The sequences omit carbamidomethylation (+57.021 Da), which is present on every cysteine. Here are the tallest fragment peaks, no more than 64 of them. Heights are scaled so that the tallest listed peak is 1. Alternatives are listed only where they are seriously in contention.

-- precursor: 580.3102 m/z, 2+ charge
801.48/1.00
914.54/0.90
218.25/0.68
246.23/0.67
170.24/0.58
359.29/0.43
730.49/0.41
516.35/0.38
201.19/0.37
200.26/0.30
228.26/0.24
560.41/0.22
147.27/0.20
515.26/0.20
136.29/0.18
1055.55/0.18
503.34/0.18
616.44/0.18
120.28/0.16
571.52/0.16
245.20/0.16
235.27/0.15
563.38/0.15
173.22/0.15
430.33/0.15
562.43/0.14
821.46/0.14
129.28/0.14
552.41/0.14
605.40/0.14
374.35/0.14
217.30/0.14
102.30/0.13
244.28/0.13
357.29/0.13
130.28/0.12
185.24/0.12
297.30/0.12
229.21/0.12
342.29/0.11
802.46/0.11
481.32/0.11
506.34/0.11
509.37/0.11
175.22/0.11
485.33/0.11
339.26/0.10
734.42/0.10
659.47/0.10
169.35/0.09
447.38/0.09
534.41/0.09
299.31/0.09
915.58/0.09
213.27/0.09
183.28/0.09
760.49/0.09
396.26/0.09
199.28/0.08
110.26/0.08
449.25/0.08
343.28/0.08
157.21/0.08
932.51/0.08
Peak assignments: y1 147.27 | y2 246.23 | y3 374.35 | y4 503.34 | y5 616.44 | y6 730.49 | y7 801.48 | b3 359.29 | b4 430.33 | y1-H2O 129.28 | y4-H2O 485.33 | b3-NH3 342.29 | a2 218.25 | a5 516.35 | y2-H2O or b2-H2O 228.26 | y8 or b8 914.54 | precursor-H2O^2 571.52 | y7 isotope 802.46
Best candidate: NMLANLEQVK
How sure: almost certain
Modifications: none; Elemental formula: C49H86N14O16S; Calculated monoisotopic mass: 1158.6067 Da; Mass error: -0.7 ppm; Explained intensity: 49%; Backbone bonds with an ion: 7 of 9; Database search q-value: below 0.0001

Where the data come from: Sample details: organism: Salmonella enterica serovar Typhimurium; material: cells; medium: M9CA medium with glucose. The digesting enzyme was trypsin. Measured on Orbitrap Fusion Lumos. Fragment m/z values are accurate only to about 0.5.